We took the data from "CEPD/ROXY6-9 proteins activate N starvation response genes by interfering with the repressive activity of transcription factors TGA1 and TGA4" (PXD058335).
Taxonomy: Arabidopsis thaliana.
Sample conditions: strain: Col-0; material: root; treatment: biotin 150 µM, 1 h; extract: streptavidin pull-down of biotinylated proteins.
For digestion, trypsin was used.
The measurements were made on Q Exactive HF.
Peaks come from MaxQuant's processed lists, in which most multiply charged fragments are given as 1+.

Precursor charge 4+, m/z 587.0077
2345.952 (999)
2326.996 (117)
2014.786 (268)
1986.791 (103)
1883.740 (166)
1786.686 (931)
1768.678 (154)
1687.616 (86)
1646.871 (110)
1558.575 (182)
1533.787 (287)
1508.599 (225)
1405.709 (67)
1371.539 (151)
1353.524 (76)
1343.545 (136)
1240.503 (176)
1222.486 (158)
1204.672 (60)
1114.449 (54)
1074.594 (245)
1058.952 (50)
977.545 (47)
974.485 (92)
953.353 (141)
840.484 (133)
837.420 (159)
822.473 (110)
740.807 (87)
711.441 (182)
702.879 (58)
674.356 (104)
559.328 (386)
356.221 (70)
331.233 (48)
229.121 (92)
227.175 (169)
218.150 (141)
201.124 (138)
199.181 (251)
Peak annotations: 1786.686 b16, 559.328 y5, 2014.786 b18, 1508.599 b14, 1240.503 b12, 1883.740 b17, 837.420 y7, 1222.486 b12-H2O, 1768.678 b16-H2O, 1371.539 b13, 218.150 y2, 953.353 b9, 201.124 a2, 1343.545 a13, 674.356 y6, 1986.791 a18, 974.485 y8, 229.121 b2, 1353.524 b13-H2O, 1058.952 y19 2+, 331.233 y3
Interpretation: VETGVEQGDTVSMHYDPMIAK + a calcium ion in place of two protons (+37.947 Da) (site open)
P(correct): 0.90
Neutral mass: 2344.002 Da